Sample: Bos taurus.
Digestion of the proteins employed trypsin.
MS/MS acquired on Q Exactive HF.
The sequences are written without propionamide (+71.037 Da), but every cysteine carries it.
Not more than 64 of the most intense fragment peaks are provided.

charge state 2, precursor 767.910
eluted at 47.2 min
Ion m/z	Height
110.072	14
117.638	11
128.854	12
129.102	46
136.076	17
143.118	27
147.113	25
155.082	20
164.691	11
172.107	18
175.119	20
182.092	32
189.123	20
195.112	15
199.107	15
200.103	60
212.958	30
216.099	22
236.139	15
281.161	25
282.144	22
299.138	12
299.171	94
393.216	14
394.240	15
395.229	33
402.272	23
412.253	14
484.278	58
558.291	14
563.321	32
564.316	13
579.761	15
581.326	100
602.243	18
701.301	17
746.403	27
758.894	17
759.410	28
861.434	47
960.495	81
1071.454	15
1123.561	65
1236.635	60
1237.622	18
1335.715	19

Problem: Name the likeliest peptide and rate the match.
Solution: QAVLYVDSQEAALK
Match probability: 99%
Alternative assignments: none

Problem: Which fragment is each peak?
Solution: [(299.171, "b3"), (960.495, "y9"), (1123.561, "y10"), (1236.635, "y11"), (200.103, "b2"), (861.434, "y8"), (129.102, "y1-H2O"), (395.229, "b4-NH3"), (182.092, "b2-H2O"), (746.403, "y7"), (147.113, "y1"), (281.161, "b3-H2O"), (402.272, "y4"), (216.099, "SQ internal"), (282.144, "b3-NH3"), (1335.715, "y12"), (172.107, "a2"), (136.076, "Imm-Y"), (394.240, "b4-H2O"), (412.253, "b4"), (558.291, "b5-NH3")]

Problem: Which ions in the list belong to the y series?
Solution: y1, y4, y7, y8, y9, y10, y11 and y12.

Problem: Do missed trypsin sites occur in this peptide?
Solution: It has none.